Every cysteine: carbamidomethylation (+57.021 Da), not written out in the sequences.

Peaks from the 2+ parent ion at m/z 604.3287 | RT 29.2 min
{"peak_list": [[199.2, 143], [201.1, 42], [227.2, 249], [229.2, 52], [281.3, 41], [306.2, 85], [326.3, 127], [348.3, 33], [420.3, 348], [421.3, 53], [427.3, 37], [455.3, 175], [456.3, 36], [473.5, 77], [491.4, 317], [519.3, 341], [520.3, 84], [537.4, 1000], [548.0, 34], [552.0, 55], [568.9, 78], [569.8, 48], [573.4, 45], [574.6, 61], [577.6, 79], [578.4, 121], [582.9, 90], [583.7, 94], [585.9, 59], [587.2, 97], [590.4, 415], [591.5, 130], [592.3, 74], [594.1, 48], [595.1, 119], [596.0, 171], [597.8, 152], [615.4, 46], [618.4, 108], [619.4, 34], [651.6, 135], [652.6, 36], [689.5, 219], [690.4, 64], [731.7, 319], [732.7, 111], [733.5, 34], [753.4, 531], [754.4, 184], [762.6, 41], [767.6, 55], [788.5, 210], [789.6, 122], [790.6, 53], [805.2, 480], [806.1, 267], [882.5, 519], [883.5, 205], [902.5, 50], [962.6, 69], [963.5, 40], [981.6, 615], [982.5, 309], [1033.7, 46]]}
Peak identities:
y2 +MR: 306.2
y3 +N: 420.3
y4 +V: 519.3
y5 +A: 590.4
y6 +Y: 753.4
y7 +E: 882.5
y8 +V: 981.6
y8++: 491.4
y9++ +L: 548.0
b2 +LL: 227.2
b3 +V: 326.3
b4 +E: 455.3
b5 +Y: 618.4
b6 +A: 689.5
b7 +V: 788.5
b8 +N: 902.5
b9 +M: 1033.7
a2: 199.2
a4: 427.3
y3 isotope: 421.3
b4 isotope: 456.3
y4 isotope: 520.3
y5 isotope: 591.5
b5 isotope: 619.4
b6 isotope: 690.4
y6 isotope: 754.4
b7 isotope: 789.6
y7 isotope: 883.5
y8 isotope: 982.5
Call: LLVEYAVNMR [0.99]
Mods: none
Theoretical neutral mass: 1206.6431 Da
Precursor error: -0.2 ppm
Observed mass: 1206.643 Da
Order not shown by the fragments: none

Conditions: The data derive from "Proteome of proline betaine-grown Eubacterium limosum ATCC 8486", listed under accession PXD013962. The sample was taken from Eubacterium limosum. Recorded for this sample: strain: ATCC 8486; material: cells; medium: defined medium with 50 mM proline betaine; treatment: growth substrate proline betaine. Enzymatic digestion was performed using trypsin. The data come from Orbitrap Fusion. Expect fragment mass errors of up to 0.5 m/z.